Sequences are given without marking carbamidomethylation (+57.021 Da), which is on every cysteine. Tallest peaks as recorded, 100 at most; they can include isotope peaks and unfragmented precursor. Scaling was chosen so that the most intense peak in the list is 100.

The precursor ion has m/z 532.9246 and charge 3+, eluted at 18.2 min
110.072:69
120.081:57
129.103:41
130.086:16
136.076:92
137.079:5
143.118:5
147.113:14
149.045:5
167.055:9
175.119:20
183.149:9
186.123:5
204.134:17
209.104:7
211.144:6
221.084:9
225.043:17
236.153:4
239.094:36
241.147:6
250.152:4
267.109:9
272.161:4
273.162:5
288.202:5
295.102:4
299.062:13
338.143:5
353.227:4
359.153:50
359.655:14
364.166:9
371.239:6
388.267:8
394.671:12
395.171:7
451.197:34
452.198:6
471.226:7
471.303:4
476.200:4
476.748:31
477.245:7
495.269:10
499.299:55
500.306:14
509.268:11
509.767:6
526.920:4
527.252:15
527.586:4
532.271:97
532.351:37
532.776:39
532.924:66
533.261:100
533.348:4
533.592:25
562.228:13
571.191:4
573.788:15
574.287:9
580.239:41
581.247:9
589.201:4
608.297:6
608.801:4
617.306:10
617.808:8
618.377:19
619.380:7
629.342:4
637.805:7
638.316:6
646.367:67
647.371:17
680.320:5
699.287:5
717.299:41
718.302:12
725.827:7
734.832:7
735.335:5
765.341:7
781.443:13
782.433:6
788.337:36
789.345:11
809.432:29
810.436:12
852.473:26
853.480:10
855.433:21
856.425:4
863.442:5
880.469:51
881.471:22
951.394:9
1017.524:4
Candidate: RLTQFYAHESCGK (very high, 99%)
Modified residues: only the fixed ones; Formula: C69H105N21O21S; Precursor error: +0.3 ppm; Share of listed intensity explained: 73%; Bond coverage: 10 of 12; Protein: NADH-quinone oxidoreductase subunit F (nuoF, Q0RRW3); Order not fixed by the main ion series: R1-T3
Peak annotations: 110.072: imm H | 120.081: imm F | 129.103: y1-18 | 130.086: y1-17 | 136.076: imm Y | 137.079: imm Y+i | 147.113: y1 | 186.123: b3^2 | 204.134: y2 | 209.104: internal AH | 241.147: b4-18^2 | 250.152: b4^2 | 267.109: internal HE | 338.143: internal AHE | 353.227: b3-18 | 359.153: y6^2 | 359.655: y6^2+i | 364.166: y3 | 371.239: b3 | 394.671: y7^2 | 395.171: y7^2+i | 451.197: y4 | 452.198: y4+i | 471.303: a4 | 476.200: y8^2 | 499.299: b4 | 500.306: b4+i | 509.268: b8^2 | 509.767: b8^2+i | 526.920: precursor-18^3 | 527.252: precursor-17^3 | 527.586: precursor-17^3+i | 532.924: precursor^3 | 533.261: precursor^3+i | 533.592: precursor^3+2i | 562.228: y5-18 | 573.788: b9^2 | 574.287: b9^2+i | 580.239: y5 | 581.247: y5+i | 608.297: b10-18^2 | 608.801: b10-18^2+i | 617.306: b10^2 | 617.808: b10^2+i | 618.377: a5 | 619.380: a5+i | 629.342: b5-17 | 646.367: b5 | 647.371: b5+i | 699.287: y6-18 | 717.299: y6 | 718.302: y6+i | 725.827: b12^2 | 788.337: y7 | 789.345: y7+i | 809.432: b6 | 810.436: b6+i | 852.473: a7 | 853.480: a7+i | 863.442: b7-17 | 880.469: b7 | 881.471: b7+i | 951.394: y8 | 1017.524: b8

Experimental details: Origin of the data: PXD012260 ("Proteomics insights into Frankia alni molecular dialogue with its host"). Sample: Frankia alni ACN14a. Recorded for this sample: strain: ACN14a. Peptides were produced with trypsin as the protease. Mass spectrometer: Q Exactive.